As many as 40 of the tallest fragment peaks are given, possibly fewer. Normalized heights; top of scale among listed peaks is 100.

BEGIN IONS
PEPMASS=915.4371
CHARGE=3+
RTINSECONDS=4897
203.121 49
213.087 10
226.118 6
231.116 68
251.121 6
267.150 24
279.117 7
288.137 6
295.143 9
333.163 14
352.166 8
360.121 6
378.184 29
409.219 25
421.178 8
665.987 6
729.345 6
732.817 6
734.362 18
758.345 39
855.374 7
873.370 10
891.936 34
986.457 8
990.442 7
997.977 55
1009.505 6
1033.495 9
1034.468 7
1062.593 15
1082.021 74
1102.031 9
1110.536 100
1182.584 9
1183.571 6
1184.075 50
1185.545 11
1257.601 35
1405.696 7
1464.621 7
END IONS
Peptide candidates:
* VMFFGPAPDSLDREPVLDSFDFSR | 0.99
Mods: none
Calculated mass: 2743.2952 Da
Error: -2.1 ppm
Intensity explained: 85%
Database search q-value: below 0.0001
Measured neutral mass: 2743.289 Da
Interpreted peaks:
203.121 → a2
213.087 → PD internal
226.118 → GPA internal
231.116 → b2
251.121 → MF-CO internal
267.150 → FF-CO internal
279.117 → MF internal
295.143 → FF internal
352.166 → FFG internal
378.184 → b3
409.219 → y3
734.362 → y12²⁺
758.345 → y6
873.370 → y7
891.936 → y15²⁺
986.457 → y8
997.977 → y17²⁺
1033.495 → y18²⁺
1082.021 → y19²⁺
1102.031 → b20-H2O²⁺
1110.536 → y20²⁺
1182.584 → y10
1184.075 → y21²⁺
1257.601 → y22²⁺

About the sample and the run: Material from Bos taurus was analysed. Digestion of the proteins employed trypsin. Acquisition instrument: Q Exactive HF.